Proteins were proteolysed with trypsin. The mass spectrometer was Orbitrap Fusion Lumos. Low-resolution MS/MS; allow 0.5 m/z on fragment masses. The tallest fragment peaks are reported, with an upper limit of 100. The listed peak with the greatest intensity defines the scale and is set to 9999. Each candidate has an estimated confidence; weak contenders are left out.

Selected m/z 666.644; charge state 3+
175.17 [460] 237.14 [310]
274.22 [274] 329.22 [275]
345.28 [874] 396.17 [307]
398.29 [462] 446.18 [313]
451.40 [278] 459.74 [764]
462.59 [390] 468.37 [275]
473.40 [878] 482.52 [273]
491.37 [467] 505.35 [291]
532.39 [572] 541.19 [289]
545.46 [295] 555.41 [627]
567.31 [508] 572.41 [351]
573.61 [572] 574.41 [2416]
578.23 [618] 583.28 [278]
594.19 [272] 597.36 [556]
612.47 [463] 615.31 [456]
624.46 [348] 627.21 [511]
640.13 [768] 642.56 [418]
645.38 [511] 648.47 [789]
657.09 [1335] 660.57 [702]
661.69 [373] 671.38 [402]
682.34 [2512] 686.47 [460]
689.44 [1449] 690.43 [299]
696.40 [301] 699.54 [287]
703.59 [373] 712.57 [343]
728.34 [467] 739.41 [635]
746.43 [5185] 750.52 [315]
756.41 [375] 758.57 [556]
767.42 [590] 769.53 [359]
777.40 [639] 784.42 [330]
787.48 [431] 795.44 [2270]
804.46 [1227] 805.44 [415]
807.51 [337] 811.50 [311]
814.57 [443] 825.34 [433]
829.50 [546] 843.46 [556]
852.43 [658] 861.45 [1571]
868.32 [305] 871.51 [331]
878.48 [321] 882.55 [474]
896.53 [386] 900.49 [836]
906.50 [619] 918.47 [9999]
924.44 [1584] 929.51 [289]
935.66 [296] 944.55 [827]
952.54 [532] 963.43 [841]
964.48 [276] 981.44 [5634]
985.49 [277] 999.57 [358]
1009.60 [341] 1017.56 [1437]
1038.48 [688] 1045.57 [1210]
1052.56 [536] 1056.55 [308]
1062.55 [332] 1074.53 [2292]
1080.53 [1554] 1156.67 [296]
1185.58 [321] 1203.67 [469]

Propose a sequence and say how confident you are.
VHNTDDLEGVD(cam)GDTQAVR - 90%

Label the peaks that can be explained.
175.17 y1
237.14 b2
274.22 y2
345.28 y3
473.40 y4
567.31 b5
574.41 y5
671.38 y6-H2O
682.34 b6
689.44 y6
690.43 y6 isotope
746.43 y7
777.40 b7-H2O
795.44 b7
900.49 y8-H2O
918.47 y8
924.44 b8
963.43 b9-H2O
981.44 b9
1017.56 y9
1062.55 b10-H2O
1074.53 y10
1080.53 b10
1203.67 y11